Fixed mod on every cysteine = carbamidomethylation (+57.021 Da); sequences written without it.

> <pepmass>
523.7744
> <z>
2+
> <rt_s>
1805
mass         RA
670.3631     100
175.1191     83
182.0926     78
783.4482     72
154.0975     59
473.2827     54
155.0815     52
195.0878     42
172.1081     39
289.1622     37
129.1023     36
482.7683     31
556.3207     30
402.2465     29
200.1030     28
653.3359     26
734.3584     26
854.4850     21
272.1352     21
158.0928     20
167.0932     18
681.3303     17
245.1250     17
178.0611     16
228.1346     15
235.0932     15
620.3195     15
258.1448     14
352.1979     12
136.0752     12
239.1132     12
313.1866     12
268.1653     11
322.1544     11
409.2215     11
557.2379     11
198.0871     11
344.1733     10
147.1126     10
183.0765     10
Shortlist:
1. QAINM(ox)ALNR (confident)
Formula: C42H75N15O14S
Calculated mass: 1045.5339 Da
Precursor mass error: +0.4 ppm
Share of listed intensity explained: 62%
Cleavages seen: 7 of 8
Protein's organism: Treponema denticola
Observed mass: 1045.534 Da
Fragment ions: 158.0928 y1-NH3 | 172.1081 a2 | 175.1191 y1 | 182.0926 b2-H2O | 183.0765 b2-NH3 | 200.1030 b2 | 228.1346 internal IN | 272.1352 y2-NH3 | 289.1622 y2 | 313.1866 b3 | 402.2465 y3 | 409.2215 b4-H2O | 473.2827 y4 | 556.3207 y5-CH4SO | 557.2379 b5-NH3 | 620.3195 y5 | 670.3631 y6-CH4SO | 734.3584 y6 | 783.4482 y7-CH4SO | 854.4850 y8-CH4SO

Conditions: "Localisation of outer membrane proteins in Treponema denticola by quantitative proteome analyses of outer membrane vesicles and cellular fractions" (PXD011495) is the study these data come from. The sample originates from Treponema denticola ATCC 35405. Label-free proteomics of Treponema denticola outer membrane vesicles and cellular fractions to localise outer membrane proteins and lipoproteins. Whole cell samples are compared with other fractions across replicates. Sample conditions: strain: ATCC 35405. enzyme=trypsin. Spectra from Q Exactive.